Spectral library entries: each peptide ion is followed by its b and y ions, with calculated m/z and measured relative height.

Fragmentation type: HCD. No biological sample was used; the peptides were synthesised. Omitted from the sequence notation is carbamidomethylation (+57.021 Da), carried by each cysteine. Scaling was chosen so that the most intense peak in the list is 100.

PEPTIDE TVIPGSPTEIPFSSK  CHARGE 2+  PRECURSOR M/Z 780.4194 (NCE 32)
(147.113,3) (y1) / (201.123,93) (b2) / (234.145,4) (y2) / (314.207,9) (b3) / (321.177,8) (y3) / (468.245,4) (y4) / (503.266,16) (y9++) / (546.782,6) (y10++) /
(565.298,100) (y5) / (623.819,69) (y12++) / (678.382,17) (y6) / (680.361,12) (y13++) / (807.425,7) (y7) / (908.472,9) (y8) / (1005.525,49) (y9) / (1092.557,11) (y10) /
(1149.579,21) (y11) / (1246.631,68) (y12) / (1359.715,3) (y13)

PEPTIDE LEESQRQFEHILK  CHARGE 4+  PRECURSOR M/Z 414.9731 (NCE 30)
(147.113,82) (y1) / (187.144,8) (y3++) / (243.134,34) (b2) / (255.674,24) (y4++) / (260.197,68) (y2) / (320.195,3) (y5++) / (373.281,31) (y3) / (393.729,6) (y6++) /
(400.228,4) (y9+++) / (429.239,22) (y10+++) / (472.253,10) (y11+++) / (504.260,9) (b12+++) / (510.340,37) (y4) / (515.267,5) (y12+++) / (535.809,26) (y8++) / (587.267,3) (b5) /
(599.838,22) (y9++) / (639.382,24) (y5) / (642.802,7) (b10++) / (643.354,100) (y10++) / (699.344,11) (b11++) / (707.875,21) (y11++) / (743.368,2) (b6) / (786.451,12) (y6) /
(1147.538,4) (b9)

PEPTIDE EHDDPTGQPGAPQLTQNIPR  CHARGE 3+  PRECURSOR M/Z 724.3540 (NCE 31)
(175.119,4) (y1) / (267.109,7) (b2) / (272.172,34) (y2) / (382.136,4) (b3) / (385.256,6) (y3) / (440.675,8) (b8++) / (485.277,2) (y8++) / (489.202,3) (b9++) /
(497.163,16) (b4) / (499.299,9) (y4) / (517.712,4) (b10++) / (533.804,71) (y9++) / (553.231,2) (b11++) / (569.322,3) (y10++) / (594.215,3) (b5) / (627.357,14) (y5) /
(646.359,31) (y12++) / (695.263,12) (b6) / (728.405,45) (y6) / (752.285,9) (b7) / (841.489,45) (y7) / (880.343,72) (b8) / (969.548,17) (y8) / (1034.417,10) (b10) /
(1066.600,100) (y9) / (1105.454,25) (b11) / (1137.637,5) (y10) / (1194.659,7) (y11) / (1291.712,10) (y12)

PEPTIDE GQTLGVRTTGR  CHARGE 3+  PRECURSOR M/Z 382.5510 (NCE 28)
(175.119,1) (y1) / (186.087,10) (b2) / (287.135,2) (b3) / (295.672,2) (y5++) / (345.206,2) (y6++) / (373.717,42) (y7++) / (430.259,29) (y8++) / (434.236,2) (y4) /
(480.783,100) (y9++)

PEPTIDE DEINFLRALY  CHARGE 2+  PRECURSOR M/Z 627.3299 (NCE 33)
(182.081,21) (y1) / (245.077,74) (b2) / (295.165,5) (y2) / (358.161,8) (b3) / (444.732,9) (b7++) / (472.204,4) (b4) / (522.303,18) (y4) / (619.272,5) (b5) /
(635.388,33) (y5) / (782.456,39) (y6) / (888.457,11) (b7) / (896.499,100) (y7) / (959.495,32) (b8) / (1009.583,27) (y8) / (1072.579,17) (b9)

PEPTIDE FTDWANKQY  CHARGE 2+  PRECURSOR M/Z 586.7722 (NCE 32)
(182.081,65) (y1) / (249.123,100) (b2) / (310.140,27) (y2) / (364.150,72) (b3) / (405.201,5) (y6++) / (432.206,5) (b7++) / (438.235,57) (y3) / (496.235,5) (b8++) /
(550.230,14) (b4) / (552.278,49) (y4) / (621.267,18) (b5) / (623.315,67) (y5) / (735.310,8) (b6) / (809.394,48) (y6) / (863.405,9) (b7) / (924.421,58) (y7) /
(991.463,25) (b8) / (1025.469,26) (y8)

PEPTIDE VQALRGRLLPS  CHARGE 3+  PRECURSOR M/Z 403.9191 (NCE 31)
(106.050,5) (y1) / (203.103,23) (y2) / (228.134,4) (b2) / (391.243,4) (b7++) / (447.785,4) (b8++) / (456.293,3) (y8++) / (491.811,62) (y9++) / (504.327,8) (b9++) /
(555.841,100) (y10++) / (642.393,2) (y6)

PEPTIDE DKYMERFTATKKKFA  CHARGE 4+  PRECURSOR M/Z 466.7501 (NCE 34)
(183.113,3) (y3++) / (204.100,3) (b3++) / (237.123,21) (y2) / (244.129,25) (b2) / (311.208,8) (y5++) / (361.732,10) (y6++) / (365.218,22) (y3) / (397.250,3) (y7++) /
(399.908,4) (y10+++) / (407.193,8) (b3) / (412.192,2) (b6++) / (415.197,2) (b10+++) / (442.922,4) (y11+++) / (447.774,2) (y8++) / (485.726,2) (b7++) / (486.603,29) (y12+++) /
(493.313,30) (y4) / (500.594,2) (b12+++) / (536.250,6) (b8++) / (540.957,100) (y13+++) / (543.292,8) (b13+++) / (571.769,5) (b9++) / (583.655,12) (y14+++) / (592.315,8) (b14+++) /
(621.408,10) (y5) / (663.880,16) (y11++) / (722.456,6) (y6) / (729.400,19) (y12++)

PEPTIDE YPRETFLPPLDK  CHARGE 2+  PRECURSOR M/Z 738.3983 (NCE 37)
(147.113,20) (y1) / (261.123,2) (b2) / (262.140,39) (y2) / (375.224,3) (y3) / (397.695,2) (b6++) / (417.224,4) (b3) / (472.277,31) (y4) / (502.764,9) (b8++) /
(546.267,2) (b4) / (569.329,59) (y5) / (647.315,8) (b5) / (656.867,2) (y11++) / (682.413,1) (y6) / (794.383,45) (b6) / (907.467,100) (b7) / (1004.520,3) (b8) /
(1101.573,2) (b9) / (1214.657,6) (b10) / (1215.673,4) (y10) / (1329.684,10) (b11)

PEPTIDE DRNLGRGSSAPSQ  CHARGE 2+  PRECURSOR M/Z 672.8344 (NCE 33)
(147.076,12) (y1) / (234.108,6) (y2) / (272.135,5) (b2) / (331.161,35) (y3) / (356.696,1) (b6++) / (386.178,3) (b3) / (402.198,4) (y4) / (428.723,1) (b8++) /
(472.239,4) (b9++) / (499.262,2) (b4) / (507.757,7) (b10++) / (556.284,3) (b5) / (599.800,10) (b12++) / (615.321,100) (y12++) / (633.284,2) (y7) / (712.385,2) (b6) /
(846.406,3) (y9) / (959.490,2) (y10) / (1073.533,4) (y11)

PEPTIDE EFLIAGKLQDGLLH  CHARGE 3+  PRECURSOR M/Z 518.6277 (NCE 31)
(156.077,70) (y1) / (269.161,15) (y2) / (277.118,34) (b2) / (382.245,2) (y3) / (390.202,10) (b3) / (439.266,12) (y4) / (462.269,9) (y8++) / (490.780,39) (y9++) /
(503.286,1) (b4) / (526.298,100) (y10++) / (554.293,11) (y5) / (574.324,2) (b5) / (582.840,39) (y11++) / (639.382,17) (y12++) / (682.352,10) (y6) / (795.436,19) (y7) /
(923.531,1) (y8) / (980.552,5) (y9) / (1051.589,5) (y10)

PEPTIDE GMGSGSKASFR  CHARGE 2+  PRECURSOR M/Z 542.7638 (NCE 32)
(175.119,19) (y1) / (189.069,24) (b2) / (246.091,13) (b3) / (304.679,3) (y5++) / (322.187,4) (y2) / (333.123,6) (b4) / (348.195,3) (y6++) / (376.706,15) (y7++) /
(390.144,2) (b5) / (409.219,17) (y3) / (420.222,27) (y8++) / (448.733,100) (y9++) / (477.176,1) (b6) / (480.257,38) (y4) / (514.253,28) (y10++) / (605.271,2) (b7) /
(608.352,20) (y5) / (676.308,3) (b8) / (695.383,17) (y6) / (752.405,39) (y7) / (763.340,2) (b9) / (839.437,16) (y8) / (896.458,72) (y9) / (910.409,2) (b10)